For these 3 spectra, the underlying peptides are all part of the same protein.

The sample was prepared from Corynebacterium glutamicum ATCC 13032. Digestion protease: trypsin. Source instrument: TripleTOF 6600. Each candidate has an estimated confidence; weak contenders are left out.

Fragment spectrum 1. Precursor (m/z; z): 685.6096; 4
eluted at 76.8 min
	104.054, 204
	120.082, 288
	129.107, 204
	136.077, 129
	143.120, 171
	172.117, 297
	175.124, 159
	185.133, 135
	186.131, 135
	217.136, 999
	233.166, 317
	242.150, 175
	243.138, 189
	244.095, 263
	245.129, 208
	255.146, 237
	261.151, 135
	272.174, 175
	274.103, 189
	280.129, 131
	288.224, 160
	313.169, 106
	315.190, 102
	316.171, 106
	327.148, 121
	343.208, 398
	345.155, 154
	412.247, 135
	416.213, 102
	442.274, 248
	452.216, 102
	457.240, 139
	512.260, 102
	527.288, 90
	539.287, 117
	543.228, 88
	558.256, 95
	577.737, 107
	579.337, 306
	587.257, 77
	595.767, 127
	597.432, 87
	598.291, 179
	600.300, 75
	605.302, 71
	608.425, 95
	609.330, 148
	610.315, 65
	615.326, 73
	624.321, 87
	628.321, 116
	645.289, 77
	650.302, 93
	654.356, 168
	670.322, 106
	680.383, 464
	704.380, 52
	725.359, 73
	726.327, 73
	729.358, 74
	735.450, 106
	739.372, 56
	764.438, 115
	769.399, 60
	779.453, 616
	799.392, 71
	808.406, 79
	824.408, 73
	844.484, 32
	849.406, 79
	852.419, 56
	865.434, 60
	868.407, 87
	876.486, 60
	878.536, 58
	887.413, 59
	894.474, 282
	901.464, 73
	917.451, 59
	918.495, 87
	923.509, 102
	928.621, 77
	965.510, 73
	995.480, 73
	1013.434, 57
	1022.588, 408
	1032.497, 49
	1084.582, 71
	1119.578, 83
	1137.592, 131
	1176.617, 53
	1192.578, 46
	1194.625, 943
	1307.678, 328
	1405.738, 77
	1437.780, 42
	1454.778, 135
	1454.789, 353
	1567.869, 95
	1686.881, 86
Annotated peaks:
104.054,immonium M
120.082,immonium F
217.136,a2
242.150,internal LAG
244.095,internal EN
245.129,b2
255.146,y2-NH3
272.174,y2
274.103,internal TDG
316.171,b3
343.208,y3
442.274,y4
579.337,y5
615.326,b6
654.356,y12²⁺
680.383,y6
729.358,b7
779.453,y7
876.486,y8-H2O
894.474,y8
1022.588,y9
1119.578,y10-H2O
1137.592,y10
1176.617,y11-H2O
1194.625,y11
1454.778,y13
1567.869,y14
Matches:
* MLAGLENVTDGAIFIGDKDVTHVAPR, probability 99%

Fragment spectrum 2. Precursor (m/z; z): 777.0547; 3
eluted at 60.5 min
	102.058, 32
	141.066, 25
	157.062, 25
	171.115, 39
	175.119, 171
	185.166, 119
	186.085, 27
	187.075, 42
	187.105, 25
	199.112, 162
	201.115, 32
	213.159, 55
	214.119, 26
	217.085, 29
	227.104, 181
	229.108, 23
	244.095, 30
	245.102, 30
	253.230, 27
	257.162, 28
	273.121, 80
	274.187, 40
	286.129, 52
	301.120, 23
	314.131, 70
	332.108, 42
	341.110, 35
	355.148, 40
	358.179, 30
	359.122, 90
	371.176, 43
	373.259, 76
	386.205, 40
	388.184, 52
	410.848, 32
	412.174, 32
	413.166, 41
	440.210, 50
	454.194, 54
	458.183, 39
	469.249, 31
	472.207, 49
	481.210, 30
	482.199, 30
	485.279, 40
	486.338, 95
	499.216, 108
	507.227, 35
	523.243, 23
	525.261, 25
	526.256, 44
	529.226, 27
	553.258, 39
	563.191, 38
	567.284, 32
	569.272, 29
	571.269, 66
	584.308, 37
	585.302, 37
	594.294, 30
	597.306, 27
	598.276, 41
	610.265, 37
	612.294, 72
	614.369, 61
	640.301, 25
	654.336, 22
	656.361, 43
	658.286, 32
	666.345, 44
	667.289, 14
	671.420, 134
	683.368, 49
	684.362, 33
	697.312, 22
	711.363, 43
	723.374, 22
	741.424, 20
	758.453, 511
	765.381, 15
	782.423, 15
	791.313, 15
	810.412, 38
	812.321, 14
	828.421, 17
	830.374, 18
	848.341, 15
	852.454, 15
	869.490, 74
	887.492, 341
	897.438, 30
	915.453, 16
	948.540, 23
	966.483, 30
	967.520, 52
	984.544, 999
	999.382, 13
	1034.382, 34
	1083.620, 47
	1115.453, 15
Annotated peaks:
175.119,y1
185.166,a2
213.159,b2
227.104,internal PE
244.095,internal GEG
257.162,y2-NH3
273.121,internal SGQ
274.187,y2
332.108,internal SED
359.122,internal GEGD
373.259,y3
386.205,internal SGQI
486.338,y4
499.216,internal PESGQ
553.258,b6-H2O
571.269,b6
612.294,internal PESGQI
656.361,a7
666.345,b7-H2O
671.420,y6
684.362,b7
723.374,b8-H2O
741.424,y7-NH3
758.453,y7
810.412,b9-H2O
828.421,b9
869.490,y8-H2O
887.492,y8
897.438,b10-H2O
915.453,b10
967.520,y9-NH3
984.544,y9
1083.620,y10
Matches:
* LVGEGDLGSSSEDVPESGQIVVR, probability 99%

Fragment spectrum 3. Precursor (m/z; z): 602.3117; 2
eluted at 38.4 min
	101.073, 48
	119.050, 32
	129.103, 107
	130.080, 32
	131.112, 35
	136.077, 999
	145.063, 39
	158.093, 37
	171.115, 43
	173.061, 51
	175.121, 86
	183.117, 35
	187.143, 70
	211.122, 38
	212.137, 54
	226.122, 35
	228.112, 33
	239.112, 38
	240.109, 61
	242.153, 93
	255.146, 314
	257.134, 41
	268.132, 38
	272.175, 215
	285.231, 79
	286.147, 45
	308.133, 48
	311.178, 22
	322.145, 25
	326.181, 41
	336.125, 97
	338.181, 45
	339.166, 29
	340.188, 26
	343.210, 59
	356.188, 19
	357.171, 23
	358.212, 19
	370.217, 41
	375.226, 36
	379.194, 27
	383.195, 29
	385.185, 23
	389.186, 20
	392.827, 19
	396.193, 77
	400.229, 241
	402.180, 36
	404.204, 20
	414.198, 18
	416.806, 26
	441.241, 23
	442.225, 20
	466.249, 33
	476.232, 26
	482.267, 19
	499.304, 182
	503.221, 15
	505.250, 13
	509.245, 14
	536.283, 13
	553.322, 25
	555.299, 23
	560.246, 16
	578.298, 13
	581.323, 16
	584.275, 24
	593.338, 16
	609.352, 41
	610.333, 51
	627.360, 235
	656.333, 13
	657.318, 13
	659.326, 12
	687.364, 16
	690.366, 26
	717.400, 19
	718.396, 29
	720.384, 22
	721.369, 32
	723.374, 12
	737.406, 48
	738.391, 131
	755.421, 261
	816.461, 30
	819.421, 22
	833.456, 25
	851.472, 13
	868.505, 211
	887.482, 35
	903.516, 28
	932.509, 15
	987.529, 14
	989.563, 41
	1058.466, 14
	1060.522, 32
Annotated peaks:
101.073,immonium Q
136.077,immonium Y
145.063,a2
158.093,y1-NH3
175.121,y1
226.122,internal GAP
242.153,internal LQ
255.146,y2-NH3
272.175,y2
326.181,y3-NH3
336.125,b3
343.210,y3
400.229,y4
482.267,y5-NH3
499.304,y5
536.283,y10-NH3²⁺
560.246,b5-NH3
610.333,y6-NH3
627.360,y6
738.391,y7-NH3
755.421,y7
851.472,y8-NH3
868.505,y8
Matches:
* DGYLQQVGAPR, probability 99%

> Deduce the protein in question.
Trehalose import ATP-binding protein SugC (Cgl2463, Q8NMV1).

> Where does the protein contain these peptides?
MLAGLENVTDGAIFIGDKDVTHVAPR (50-75), DGYLQQVGAPR (211-221), LVGEGDLGSSSEDVPESGQIVVR (320-342).

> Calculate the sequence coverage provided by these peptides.
16%, that is 60 of 376 residues.